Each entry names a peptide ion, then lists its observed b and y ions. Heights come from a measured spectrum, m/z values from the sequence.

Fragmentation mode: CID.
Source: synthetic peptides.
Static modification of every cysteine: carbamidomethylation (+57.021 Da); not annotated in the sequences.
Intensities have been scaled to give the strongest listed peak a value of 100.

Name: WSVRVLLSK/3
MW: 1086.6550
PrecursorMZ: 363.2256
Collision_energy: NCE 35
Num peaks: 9
147.113 1 y1
234.145 2 y2
274.119 1 b2
347.229 7 y3
358.245 100 y6(2+)
407.779 10 y7(2+)
451.295 42 y8(2+)
460.313 1 y4
471.282 10 b8(2+)

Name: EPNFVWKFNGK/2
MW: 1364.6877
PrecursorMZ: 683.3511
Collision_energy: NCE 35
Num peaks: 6
465.246 14 y4
570.303 29 y9(2+)
593.341 29 y5
618.830 100 y10(2+)
779.420 71 y6
878.488 29 y7

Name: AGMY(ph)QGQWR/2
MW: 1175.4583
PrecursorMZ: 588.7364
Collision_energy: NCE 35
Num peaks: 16
175.119 7 y1
260.106 11 b3
361.198 50 y2
459.187 7 y6(2+)
489.257 14 y3
503.136 51 b4
524.707 100 y7(2+)
546.278 78 y4
553.218 47 y8(2+)
631.195 26 b5
674.337 76 y5
688.216 5 b6
816.275 18 b7
917.367 62 y6
1002.354 15 b8
1048.407 5 y7

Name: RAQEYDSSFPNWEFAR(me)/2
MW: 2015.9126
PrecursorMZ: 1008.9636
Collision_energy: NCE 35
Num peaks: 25
407.240 5 y3
485.247 6 b4
648.310 4 b5
722.362 2 y5
741.326 2 b12(2+)
763.337 82 b6
805.847 1 b13(2+)
836.405 1 y6
850.369 3 b7
933.458 12 y7
937.401 5 b8
1080.526 5 y8
1084.469 20 b9
1167.558 5 y9
1254.590 100 y10
1295.565 7 b11
1369.617 4 y11
1481.644 4 b12
1532.680 10 y12
1610.687 13 b13
1661.723 2 y13
1757.755 3 b14
1789.782 1 y14
1828.792 8 b15
1860.819 2 y15